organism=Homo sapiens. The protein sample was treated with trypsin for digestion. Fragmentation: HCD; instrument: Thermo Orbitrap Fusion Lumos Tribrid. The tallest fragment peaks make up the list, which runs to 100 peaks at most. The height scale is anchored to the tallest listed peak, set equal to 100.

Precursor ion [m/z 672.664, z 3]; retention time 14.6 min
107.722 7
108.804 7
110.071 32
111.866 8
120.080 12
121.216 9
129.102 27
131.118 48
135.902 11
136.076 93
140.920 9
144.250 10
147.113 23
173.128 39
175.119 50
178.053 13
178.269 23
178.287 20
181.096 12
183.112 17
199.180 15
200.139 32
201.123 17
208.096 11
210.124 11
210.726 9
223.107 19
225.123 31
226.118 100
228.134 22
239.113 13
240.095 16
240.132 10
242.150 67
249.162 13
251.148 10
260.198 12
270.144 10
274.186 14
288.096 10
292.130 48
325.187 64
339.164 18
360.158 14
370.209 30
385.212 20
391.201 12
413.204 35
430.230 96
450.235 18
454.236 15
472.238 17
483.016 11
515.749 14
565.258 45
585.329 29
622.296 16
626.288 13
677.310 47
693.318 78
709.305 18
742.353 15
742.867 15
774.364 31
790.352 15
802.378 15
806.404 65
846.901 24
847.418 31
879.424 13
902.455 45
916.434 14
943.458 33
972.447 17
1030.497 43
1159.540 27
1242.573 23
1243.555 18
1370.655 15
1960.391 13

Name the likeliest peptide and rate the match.
1) LQQVLQM[+15.9949]ESHIQSTSDR (99%)

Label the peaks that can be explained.
mz,ion
175.119,y1
565.258,y5
693.318,y6
806.404,y7
943.458,y8
472.238,y8^2+
1030.497,y9
515.749,y9^2+
1159.540,y10
774.364,y13^2+
242.150,b2
370.209,b3
360.158,y3-17
1242.573,y11-64
709.305,y12-17^2+
879.424,y15-17^2+
225.123,b2-17
430.230,int(IQST)
110.071,imm H

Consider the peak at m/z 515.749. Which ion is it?
That's y9^2+ at m/z 515.749, in other words the last 9 residues (SHIQSTSDR), charge 2+.